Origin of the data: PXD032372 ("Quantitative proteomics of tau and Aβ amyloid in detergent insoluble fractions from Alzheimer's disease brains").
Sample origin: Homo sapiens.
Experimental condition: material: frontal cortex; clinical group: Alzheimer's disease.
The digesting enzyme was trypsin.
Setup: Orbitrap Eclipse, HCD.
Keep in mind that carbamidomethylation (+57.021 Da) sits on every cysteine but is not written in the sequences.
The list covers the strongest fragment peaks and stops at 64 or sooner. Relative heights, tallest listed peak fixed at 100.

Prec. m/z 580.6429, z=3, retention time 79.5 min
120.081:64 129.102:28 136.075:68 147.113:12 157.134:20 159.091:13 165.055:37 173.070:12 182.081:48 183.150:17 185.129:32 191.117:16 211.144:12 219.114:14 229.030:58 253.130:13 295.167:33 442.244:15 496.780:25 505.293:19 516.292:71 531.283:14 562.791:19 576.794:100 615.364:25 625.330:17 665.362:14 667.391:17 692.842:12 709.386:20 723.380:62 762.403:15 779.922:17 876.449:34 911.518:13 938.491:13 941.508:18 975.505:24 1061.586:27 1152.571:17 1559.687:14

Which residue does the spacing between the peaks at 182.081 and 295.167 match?
It works out to 113.086, which fits leucine or isoleucine (L/I) (residue mass 113.084).

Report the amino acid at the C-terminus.
Tyrosine, Y.

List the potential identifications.
GDRLPKPDLCPPVLY
Confidence in the match: very high, 99%

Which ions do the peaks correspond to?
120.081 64 ?
129.102 28 ?
136.075 68 imm Y
147.113 12 ?
157.134 20 ?
159.091 13 ?
165.055 37 ?
173.070 12 ?
182.081 48 y1+
183.150 17 ?
185.129 32 ?
191.117 16 ?
211.144 12 ?
219.114 14 ?
229.030 58 ?
253.130 13 ?
295.167 33 y2+
442.244 15 b4+
496.780 25 b9++
505.293 19 ?
516.292 71 ?
531.283 14 ?
562.791 19 ?
576.794 100 b10++
615.364 25 ?
625.330 17 b11++
665.362 14 ?
667.391 17 b6+
692.842 12 ?
709.386 20 ?
723.380 62 b13++
762.403 15 ?
779.922 17 b14++
876.449 34 ?
911.518 13 ?
938.491 13 ?
941.508 18 ?
975.505 24 ?
1061.586 27 ?
1152.571 17 b10+
1559.687 14 ?

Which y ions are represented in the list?
y1 and y2.

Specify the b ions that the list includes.
b4, b6, b9, b10, b11, b13 and b14.

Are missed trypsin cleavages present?
The chain stayed uncut after R3, which makes 1.

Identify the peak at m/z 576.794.
The annotation at m/z 576.794 is b10++, which stands for the first 10 residues (GDRLPKPDLC), charge 2+.